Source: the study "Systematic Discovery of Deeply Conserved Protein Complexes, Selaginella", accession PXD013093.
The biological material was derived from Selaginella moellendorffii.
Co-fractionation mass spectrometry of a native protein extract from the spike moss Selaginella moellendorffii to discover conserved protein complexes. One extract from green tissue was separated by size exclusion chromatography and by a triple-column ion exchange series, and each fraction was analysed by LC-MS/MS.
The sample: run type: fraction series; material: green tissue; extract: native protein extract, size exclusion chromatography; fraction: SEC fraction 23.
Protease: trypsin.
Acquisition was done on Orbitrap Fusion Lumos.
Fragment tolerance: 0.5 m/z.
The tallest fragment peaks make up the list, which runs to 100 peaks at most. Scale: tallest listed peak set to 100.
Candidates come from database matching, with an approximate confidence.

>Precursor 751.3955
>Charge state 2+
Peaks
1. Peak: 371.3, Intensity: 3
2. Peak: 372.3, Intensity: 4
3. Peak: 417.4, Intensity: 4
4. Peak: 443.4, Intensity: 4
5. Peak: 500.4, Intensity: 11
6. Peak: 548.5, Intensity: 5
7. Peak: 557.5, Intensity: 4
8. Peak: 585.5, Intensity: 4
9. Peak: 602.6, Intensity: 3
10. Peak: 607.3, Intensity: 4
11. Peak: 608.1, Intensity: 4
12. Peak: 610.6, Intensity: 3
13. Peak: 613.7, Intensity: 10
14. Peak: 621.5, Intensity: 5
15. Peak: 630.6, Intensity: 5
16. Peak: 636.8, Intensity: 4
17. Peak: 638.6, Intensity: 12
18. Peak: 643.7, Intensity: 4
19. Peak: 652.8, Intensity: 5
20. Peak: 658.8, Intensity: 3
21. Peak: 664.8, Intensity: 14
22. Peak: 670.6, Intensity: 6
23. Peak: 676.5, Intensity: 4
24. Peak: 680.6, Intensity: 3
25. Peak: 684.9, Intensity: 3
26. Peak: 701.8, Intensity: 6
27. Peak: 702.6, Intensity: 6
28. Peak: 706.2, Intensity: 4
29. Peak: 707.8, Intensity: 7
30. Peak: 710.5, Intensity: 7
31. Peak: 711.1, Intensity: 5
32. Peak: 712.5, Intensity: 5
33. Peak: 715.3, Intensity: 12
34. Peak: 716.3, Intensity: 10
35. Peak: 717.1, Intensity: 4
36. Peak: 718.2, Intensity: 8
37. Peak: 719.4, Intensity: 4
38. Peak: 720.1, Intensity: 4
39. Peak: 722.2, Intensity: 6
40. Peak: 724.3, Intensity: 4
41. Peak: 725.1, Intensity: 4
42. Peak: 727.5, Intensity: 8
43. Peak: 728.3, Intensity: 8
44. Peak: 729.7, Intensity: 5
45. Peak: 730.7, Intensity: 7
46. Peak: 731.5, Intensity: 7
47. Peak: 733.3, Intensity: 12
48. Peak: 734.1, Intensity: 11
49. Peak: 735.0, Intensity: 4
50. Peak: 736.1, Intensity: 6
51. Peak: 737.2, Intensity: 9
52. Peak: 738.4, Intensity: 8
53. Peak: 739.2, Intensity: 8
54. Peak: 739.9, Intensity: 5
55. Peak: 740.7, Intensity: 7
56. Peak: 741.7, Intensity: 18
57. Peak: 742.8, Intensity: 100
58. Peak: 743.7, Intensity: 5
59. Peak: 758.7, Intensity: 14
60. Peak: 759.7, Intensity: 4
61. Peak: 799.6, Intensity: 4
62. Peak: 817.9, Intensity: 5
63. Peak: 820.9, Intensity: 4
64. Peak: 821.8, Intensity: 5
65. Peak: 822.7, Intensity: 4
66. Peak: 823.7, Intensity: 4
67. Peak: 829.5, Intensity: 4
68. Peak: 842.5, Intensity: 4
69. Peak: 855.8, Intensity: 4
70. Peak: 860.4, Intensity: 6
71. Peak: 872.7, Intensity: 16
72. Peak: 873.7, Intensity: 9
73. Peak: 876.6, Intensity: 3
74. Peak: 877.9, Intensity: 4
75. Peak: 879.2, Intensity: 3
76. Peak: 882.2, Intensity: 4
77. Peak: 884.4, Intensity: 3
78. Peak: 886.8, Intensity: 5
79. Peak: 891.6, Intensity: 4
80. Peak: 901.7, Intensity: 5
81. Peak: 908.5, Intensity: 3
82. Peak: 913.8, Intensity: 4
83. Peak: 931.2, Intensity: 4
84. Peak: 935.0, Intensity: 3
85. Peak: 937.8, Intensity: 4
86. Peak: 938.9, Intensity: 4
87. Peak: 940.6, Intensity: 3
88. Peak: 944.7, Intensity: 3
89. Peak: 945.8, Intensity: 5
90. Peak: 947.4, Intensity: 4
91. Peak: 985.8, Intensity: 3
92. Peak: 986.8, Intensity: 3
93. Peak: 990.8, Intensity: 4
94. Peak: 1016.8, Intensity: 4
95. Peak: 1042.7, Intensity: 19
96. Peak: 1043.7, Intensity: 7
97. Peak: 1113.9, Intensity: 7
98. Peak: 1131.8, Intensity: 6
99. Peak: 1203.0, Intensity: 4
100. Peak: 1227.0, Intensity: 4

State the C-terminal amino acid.
R = arginine.

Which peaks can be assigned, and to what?
417.4 → y3 +IER
548.5 → y4 +M
758.7 → y6 +PL
872.7 → y7 +N
985.8 → y8 +L
1042.7 → y9 +G
1113.9 → y10 +A
630.6 → b6
741.7 → y6-NH3
371.3 → b3-H2O
372.3 → b3-NH3
443.4 → b4-NH3
500.4 → b5-NH3
727.5 → b7-NH3
742.8 → parent-H2O++
759.7 → y6 13C
873.7 → y7 13C
1043.7 → y9 13C

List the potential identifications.
QM[Oxidation]LAGLNPLMIER, fairly high, 95%